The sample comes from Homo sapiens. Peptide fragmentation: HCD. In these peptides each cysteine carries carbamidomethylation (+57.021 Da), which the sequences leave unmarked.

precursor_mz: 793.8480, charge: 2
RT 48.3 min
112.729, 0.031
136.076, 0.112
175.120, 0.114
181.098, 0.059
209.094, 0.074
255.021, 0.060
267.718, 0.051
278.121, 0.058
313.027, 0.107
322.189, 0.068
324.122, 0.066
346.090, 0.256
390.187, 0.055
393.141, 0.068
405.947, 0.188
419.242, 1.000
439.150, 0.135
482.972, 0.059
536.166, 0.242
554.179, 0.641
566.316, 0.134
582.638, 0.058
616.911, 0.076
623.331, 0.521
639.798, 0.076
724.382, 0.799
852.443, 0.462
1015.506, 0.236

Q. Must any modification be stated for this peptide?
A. Modifications to report: none.

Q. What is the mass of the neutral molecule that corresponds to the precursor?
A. Multiplying (m/z − 1.00728) by 2 gives a neutral mass of 1585.681 Da.

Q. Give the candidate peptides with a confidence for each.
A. EPDDDYQTGFPFR
Confidence: 99%
Also possible: nothing close

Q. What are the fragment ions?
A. immonium Y (136.076), y1 (175.120), b2-H2O (209.094), y2 (322.189), b3-H2O (324.122), int DDD (346.090), y3 (419.242), b4-H2O (439.150), b5-H2O (554.179), y4 (566.316), y5 (623.331), y6 (724.382), y7 (852.443), y8 (1015.506)